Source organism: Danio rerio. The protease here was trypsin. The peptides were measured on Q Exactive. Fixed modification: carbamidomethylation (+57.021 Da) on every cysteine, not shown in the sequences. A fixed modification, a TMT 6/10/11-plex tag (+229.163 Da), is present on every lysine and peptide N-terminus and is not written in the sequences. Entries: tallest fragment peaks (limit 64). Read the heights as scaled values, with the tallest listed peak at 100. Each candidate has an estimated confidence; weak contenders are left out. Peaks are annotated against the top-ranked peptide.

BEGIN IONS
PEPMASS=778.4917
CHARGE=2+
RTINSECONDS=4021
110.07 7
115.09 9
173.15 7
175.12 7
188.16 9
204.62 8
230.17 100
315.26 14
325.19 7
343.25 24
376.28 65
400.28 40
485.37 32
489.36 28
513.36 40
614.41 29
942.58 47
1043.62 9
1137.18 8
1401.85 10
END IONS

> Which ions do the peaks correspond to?
y1+ +K: 376.28
y2+ +L: 489.36
y6+: 942.58
y7+ +T: 1043.62
b1+ +L: 343.25
b2+ +G: 400.28
b3+ +I: 513.36
b4+ +T: 614.41
a1+: 315.26
a3+: 485.37
PLN internal: 325.19
intact tag: 230.17

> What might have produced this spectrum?
#1 LGITPLNELK (confidence 99%)

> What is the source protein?
Tumor protein D52 isoform X1 (tpd52, A0A8M2B6H9), residues 109 to 118.

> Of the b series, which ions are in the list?
b1, b2, b3 and b4.